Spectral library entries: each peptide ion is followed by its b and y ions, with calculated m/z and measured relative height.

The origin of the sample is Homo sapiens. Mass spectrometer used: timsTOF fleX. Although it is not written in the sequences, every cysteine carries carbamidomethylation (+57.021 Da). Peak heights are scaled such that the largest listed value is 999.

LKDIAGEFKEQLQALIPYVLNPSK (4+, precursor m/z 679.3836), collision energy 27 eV
459.258	858	y8++
470.297	378	b4
541.334	472	b5
558.325	378	y5
657.393	826	y6
786.425	598	b14++
820.456	543	y7
842.967	999	b15++
874.467	173	b8
899.509	653	b16++
917.509	401	y8
1029.567	464	b18++

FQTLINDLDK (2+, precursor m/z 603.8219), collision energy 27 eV
276.134	999	b2
490.251	160	y4
604.294	473	y5
717.378	248	y6
931.509	266	y8
1059.568	278	y9

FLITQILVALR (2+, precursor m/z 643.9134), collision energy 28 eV
261.160	602	b2
359.240	987	y3
374.244	541	b3
571.393	253	y5
603.350	806	b5
684.477	277	y6
716.434	999	b6
812.535	578	y7
829.518	325	b7
913.583	686	y8
928.587	493	b8
999.624	132	b9
1026.667	313	y9

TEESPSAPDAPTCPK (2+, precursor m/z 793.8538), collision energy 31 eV
360.140	809	b3
447.172	511	b4
544.225	761	b5
602.297	999	y5
631.257	285	b6
673.334	321	y6
702.294	392	b7
885.413	892	y8
956.451	488	y9
985.411	488	b10
1043.483	107	y10
1140.535	357	y11
1227.567	107	y12
1356.610	619	y13

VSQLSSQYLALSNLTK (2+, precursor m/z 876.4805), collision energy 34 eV
315.166	603	b3
428.250	342	b4
515.282	648	b5
562.320	243	y5
675.404	432	y6
730.373	81	b7
746.441	486	y7
859.525	225	y8
893.436	783	b8
1006.520	999	b9
1022.588	486	y9
1077.557	747	b10
1190.642	108	b11
1237.679	351	y11
1277.674	207	b12

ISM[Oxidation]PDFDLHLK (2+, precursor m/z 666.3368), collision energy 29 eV
348.159	728	b3
397.256	999	y3
560.238	691	b5
625.367	136	y5
772.435	333	y6
887.462	567	y7
935.418	765	b8
984.515	789	y8

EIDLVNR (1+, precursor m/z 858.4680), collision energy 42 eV
358.161	538	b3
471.245	384	b4
501.314	999	y4
570.313	461	b5
729.425	401	y6